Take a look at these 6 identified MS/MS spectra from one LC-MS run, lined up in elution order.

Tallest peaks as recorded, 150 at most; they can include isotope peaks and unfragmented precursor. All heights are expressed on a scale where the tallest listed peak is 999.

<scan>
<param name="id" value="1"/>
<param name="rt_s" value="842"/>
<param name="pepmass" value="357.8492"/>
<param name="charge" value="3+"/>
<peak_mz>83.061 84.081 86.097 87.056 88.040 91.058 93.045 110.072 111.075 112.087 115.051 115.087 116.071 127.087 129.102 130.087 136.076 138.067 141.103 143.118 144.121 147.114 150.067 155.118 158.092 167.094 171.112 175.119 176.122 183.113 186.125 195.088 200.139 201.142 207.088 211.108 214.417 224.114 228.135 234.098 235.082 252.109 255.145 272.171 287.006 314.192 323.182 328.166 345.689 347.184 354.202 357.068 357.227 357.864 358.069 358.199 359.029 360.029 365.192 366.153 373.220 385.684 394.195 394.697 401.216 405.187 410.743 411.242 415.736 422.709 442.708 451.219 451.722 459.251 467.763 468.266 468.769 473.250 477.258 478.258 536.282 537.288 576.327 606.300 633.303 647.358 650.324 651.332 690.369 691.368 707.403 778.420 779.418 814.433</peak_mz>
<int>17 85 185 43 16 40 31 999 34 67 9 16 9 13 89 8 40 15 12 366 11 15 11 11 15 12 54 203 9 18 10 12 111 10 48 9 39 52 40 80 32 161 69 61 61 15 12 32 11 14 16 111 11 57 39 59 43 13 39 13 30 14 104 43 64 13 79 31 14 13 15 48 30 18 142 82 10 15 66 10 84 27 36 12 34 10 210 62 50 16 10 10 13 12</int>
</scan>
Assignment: AVGGHNYTPR (prob. 0.99)
Theoretical neutral mass: 1070.5257 Da | Source protein: Piwi (DPMN_150059, A0A9D4J1P3) | Location: 793-802
Fragment assignments:
- y1, 175.119
- y2, 272.171
- y3, 373.220
- y4, 536.282
- y5, 650.324
- y6(2+), 394.195
- y7(2+), 422.709
- y8(2+), 451.219
- b2, 171.112
- b3, 228.135
- y1-NH3, 158.092
- y2-NH3, 255.145
- y5-NH3, 633.303
- y6-NH3(2+), 385.684
- y8-NH3(2+), 442.708
- a2, 143.118
- a3, 200.139
- internal-GG, 115.051
- internal-GH-CO, 167.094
- internal-GH, 195.088
- internal-HN-CO, 224.114
- internal-HN, 252.109
- internal-GGHN, 366.153
- N immonium, 87.056
- H immonium, 110.072
- R-NH3 immonium, 112.087
- Y immonium, 136.076
- H immonium+i, 111.075
- a2+i, 144.121
- y1+i, 176.122
- a3+i, 201.142
- y6(2+)+i, 394.697
- y8(2+)+i, 451.722
- y4+i, 537.288
- y5+i, 651.332

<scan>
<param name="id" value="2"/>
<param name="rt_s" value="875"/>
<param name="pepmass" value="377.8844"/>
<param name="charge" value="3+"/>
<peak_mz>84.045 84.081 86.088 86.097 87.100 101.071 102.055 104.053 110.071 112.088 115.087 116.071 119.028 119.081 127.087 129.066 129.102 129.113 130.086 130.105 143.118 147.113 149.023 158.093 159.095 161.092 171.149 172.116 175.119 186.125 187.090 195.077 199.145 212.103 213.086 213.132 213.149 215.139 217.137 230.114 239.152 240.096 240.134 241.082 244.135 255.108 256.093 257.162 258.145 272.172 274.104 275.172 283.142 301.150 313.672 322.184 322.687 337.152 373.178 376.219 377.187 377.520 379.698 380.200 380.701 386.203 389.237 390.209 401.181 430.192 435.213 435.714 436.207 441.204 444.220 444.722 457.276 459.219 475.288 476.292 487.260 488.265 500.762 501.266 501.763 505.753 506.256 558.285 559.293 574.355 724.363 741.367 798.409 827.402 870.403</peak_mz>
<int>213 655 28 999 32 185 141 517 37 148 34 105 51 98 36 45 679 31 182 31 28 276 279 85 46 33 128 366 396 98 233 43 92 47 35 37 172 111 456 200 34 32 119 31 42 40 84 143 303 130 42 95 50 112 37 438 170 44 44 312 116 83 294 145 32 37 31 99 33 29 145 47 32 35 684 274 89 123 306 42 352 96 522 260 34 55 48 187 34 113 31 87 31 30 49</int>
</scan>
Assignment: GKDSAVVVTQK (prob. 0.99)
Theoretical neutral mass: 1130.6295 Da | Source protein: Proteasome subunit alpha type (DPMN_093928, A0A9D4R1C7) | Location: 44-54
Fragment assignments:
- y1, 147.113
- y2, 275.172
- y3, 376.219
- y4, 475.288
- y5, 574.355
- b2, 186.125
- b3, 301.150
- b5, 459.219
- b5(2+), 230.114
- b6, 558.285
- y1-H2O, 129.102
- y1-NH3, 130.086
- y2-H2O, 257.162
- y2-NH3, 258.145
- y4-H2O, 457.276
- b3-H2O, 283.142
- b5-H2O, 441.204
- Q-NH3 immonium, 84.045
- K-NH3 immonium, 84.081
- Q immonium, 101.071
- y1-H2O+i, 130.105
- y4+i, 476.292
- b6+i, 559.293

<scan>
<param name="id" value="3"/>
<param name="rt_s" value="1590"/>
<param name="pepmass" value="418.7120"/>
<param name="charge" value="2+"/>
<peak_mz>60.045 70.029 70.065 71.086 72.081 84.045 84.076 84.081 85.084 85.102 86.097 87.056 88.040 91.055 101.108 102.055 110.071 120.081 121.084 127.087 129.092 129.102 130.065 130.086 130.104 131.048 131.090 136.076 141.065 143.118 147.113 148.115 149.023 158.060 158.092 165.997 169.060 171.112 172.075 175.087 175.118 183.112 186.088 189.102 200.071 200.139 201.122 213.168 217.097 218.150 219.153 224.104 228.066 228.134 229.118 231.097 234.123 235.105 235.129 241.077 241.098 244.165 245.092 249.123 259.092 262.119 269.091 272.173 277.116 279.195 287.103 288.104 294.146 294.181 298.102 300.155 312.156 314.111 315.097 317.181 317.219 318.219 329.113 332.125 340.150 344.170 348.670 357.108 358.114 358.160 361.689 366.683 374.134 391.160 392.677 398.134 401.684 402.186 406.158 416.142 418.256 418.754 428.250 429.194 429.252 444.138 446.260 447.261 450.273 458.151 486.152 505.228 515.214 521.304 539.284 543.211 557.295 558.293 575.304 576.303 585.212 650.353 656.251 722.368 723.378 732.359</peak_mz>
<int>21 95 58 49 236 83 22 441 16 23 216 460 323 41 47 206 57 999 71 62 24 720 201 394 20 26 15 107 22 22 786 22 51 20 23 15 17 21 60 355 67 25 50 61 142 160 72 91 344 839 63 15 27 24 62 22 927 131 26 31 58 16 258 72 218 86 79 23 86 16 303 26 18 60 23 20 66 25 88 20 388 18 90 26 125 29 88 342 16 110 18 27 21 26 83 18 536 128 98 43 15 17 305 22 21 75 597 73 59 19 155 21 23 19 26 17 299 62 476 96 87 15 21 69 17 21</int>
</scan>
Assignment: NFEEVAK (prob. 0.99)
Theoretical neutral mass: 835.4076 Da | Source protein: Protein disulfide-isomerase (DPMN_032325, A0A9D4M3R1) | Location: 372-378
Fragment assignments:
- y1, 147.113
- y2, 218.150
- y3, 317.219
- y4, 446.260
- y5, 575.304
- y6, 722.368
- y6(2+), 361.689
- b2, 262.119
- b3, 391.160
- y1-H2O, 129.102
- y1-NH3, 130.086
- y2-H2O, 200.139
- y2-NH3, 201.122
- y4-H2O, 428.250
- y5-H2O, 557.295
- b2-NH3, 245.092
- b3-NH3, 374.134
- a1, 87.056
- a2, 234.123
- internal-VA-CO, 143.118
- internal-VA, 171.112
- internal-EV, 229.118
- internal-EE-CO, 231.097
- internal-FE-CO, 249.123
- internal-EE, 259.092
- internal-FE, 277.116
- internal-EVA, 300.155
- internal-EEV-H2O, 340.150
- internal-EEV, 358.160
- internal-FEE, 406.158
- internal-FEEV, 505.228
- V immonium, 72.081
- E-H2O immonium, 84.045
- K-NH3 immonium, 84.081
- K immonium, 101.108
- E immonium, 102.055
- F immonium, 120.081
- K-NH3 immonium+i, 85.084
- F immonium+i, 121.084
- y1-H2O+i, 130.104
- y1-NH3+i, 131.090
- y1+i, 148.115
- y2+i, 219.153
- a2+i, 235.129
- y3+i, 318.219
- y4-H2O+i, 429.252
- y4+i, 447.261
- y5-H2O+i, 558.293
- y5+i, 576.303

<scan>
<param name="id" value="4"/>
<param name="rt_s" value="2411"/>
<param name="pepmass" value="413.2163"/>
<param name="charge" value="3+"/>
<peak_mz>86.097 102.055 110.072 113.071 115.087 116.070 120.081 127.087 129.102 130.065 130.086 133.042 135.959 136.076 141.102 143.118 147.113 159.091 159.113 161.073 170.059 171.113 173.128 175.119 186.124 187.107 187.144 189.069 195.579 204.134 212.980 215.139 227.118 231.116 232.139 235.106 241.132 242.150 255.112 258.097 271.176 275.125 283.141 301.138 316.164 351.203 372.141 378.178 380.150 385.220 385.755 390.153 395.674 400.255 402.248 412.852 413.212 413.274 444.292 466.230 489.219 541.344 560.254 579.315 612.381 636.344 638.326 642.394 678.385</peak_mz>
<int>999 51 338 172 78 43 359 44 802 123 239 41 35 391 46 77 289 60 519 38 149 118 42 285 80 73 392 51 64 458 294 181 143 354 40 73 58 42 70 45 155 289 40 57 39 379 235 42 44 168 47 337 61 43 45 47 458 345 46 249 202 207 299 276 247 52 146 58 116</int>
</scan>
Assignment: HHDVAVLDFGK (prob. 0.99)
Theoretical neutral mass: 1236.6251 Da | Source protein: Peptidase S1 domain-containing protein (DPMN_149688, A0A9D4FGA7) | Location: 286-296
Fragment assignments:
- y1, 147.113
- y2, 204.134
- y3, 351.203
- y4, 466.230
- y5, 579.315
- y6, 678.385
- b2, 275.125
- b3, 390.153
- b3(2+), 195.579
- b4, 489.219
- b5, 560.254
- y1-H2O, 129.102
- y1-NH3, 130.086
- y2-H2O, 186.124
- y2-NH3, 187.107
- b3-H2O, 372.141
- internal-VA-CO, 143.118
- internal-VA, 171.113
- L/I immonium, 86.097
- H immonium, 110.072
- F immonium, 120.081

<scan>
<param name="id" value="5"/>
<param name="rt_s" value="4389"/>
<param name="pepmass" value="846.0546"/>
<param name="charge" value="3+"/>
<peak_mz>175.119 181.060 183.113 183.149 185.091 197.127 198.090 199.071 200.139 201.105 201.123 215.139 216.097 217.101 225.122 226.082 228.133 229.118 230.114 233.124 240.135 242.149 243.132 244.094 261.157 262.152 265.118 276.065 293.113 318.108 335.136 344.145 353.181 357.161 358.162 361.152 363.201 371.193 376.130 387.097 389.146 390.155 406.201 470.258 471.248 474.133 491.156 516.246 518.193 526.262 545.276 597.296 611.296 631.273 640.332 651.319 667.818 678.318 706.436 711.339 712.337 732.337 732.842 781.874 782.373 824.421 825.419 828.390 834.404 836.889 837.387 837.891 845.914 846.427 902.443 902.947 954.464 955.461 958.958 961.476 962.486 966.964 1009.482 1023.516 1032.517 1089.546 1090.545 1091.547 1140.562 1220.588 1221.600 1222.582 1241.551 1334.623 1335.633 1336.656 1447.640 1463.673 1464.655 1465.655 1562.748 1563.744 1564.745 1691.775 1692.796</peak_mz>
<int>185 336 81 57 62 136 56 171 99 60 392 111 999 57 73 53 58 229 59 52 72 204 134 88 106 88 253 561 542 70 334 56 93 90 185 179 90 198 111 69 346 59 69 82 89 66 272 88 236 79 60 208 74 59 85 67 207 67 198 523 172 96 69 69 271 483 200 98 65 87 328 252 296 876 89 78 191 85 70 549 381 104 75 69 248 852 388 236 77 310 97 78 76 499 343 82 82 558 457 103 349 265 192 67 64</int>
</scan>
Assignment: SQC(+57.02)DIELQVENMGAHLNAYTSR (prob. 0.99)
Theoretical neutral mass: 2535.1482 Da | Source protein: Mitochondrial-processing peptidase subunit beta (DPMN_120797, A0A9D4JT09) | Location: 106-127
Fragment assignments:
- y1, 175.119
- y2, 262.152
- y3, 363.201
- y4, 526.262
- y5, 597.296
- y6, 711.339
- y7, 824.421
- y8, 961.476
- y9, 1032.517
- y10, 1089.546
- y10(2+), 545.276
- y11, 1220.588
- y12, 1334.623
- y12(2+), 667.818
- y13, 1463.673
- y13(2+), 732.337
- y14, 1562.748
- y14(2+), 781.874
- y16(2+), 902.443
- y17(2+), 966.964
- y18(2+), 1023.516
- b2, 216.097
- b3, 376.130
- b4, 491.156
- b12, 1447.640
- y15-H2O(2+), 836.889
- y15-NH3(2+), 837.387
- b2-H2O, 198.090
- b2-NH3, 199.071
- b4-NH3, 474.133
- internal-QV-CO, 200.139
- internal-DI-CO, 201.123
- internal-EN-H2O, 226.082
- internal-QV, 228.133
- internal-DI, 229.118
- internal-LQ, 242.149
- internal-EN, 244.094
- internal-YT, 265.118
- internal-C(+57.02)D, 276.065
- internal-ELQ-H2O, 353.181
- internal-DIE, 358.162
- internal-ELQ, 371.193
- internal-C(+57.02)DI, 389.146
- internal-ELQV, 470.258
- internal-DIEL, 471.248
- internal-C(+57.02)DIE, 518.193
- b2+i, 217.101
- y6+i, 712.337
- y13(2+)+i, 732.842
- y7+i, 825.419
- y15-NH3(2+)+i, 837.891
- y16(2+)+i, 902.947
- y8+i, 962.486
- y10+i, 1090.545
- y10+2i, 1091.547
- y11+i, 1221.600
- y12+i, 1335.633
- y14+i, 1563.744
- y14+2i, 1564.745

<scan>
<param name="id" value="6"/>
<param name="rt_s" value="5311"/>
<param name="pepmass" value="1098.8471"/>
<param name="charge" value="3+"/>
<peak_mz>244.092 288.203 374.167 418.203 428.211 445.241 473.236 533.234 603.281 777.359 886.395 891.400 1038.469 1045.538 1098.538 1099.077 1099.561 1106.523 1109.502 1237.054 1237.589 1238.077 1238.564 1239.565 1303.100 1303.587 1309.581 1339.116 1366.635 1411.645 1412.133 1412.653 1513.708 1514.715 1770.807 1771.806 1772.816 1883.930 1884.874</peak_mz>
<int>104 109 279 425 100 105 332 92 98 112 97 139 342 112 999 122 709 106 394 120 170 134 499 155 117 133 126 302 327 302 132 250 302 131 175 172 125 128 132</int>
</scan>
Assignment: ATSNVFAMFDQAQIQEFKEAFNMIDQDR (prob. 0.99)
Theoretical neutral mass: 3293.5121 Da | Source protein: EF-hand domain-containing protein (DPMN_084397, A0A9D3YE82) | Location: 19-46
Fragment assignments:
- y3, 418.203
- y4, 533.234
- y6, 777.359
- y7, 891.400
- y8, 1038.469
- y9, 1109.502
- y10, 1238.564
- y11, 1366.635
- y12, 1513.708
- y14, 1770.807
- y15, 1883.930
- y20(2+), 1237.054
- b4, 374.167
- b5, 473.236
- b13, 1411.645
- b6-NH3, 603.281
- a5, 445.241
- internal-DQ, 244.092
- y10+i, 1239.565
- b13+i, 1412.653
- y12+i, 1514.715
- y14+i, 1771.806
- y14+2i, 1772.816

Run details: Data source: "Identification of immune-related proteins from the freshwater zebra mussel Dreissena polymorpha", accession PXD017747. The sample comes from Dreissena polymorpha. Digestion: trypsin. Spectra from Q Exactive HF.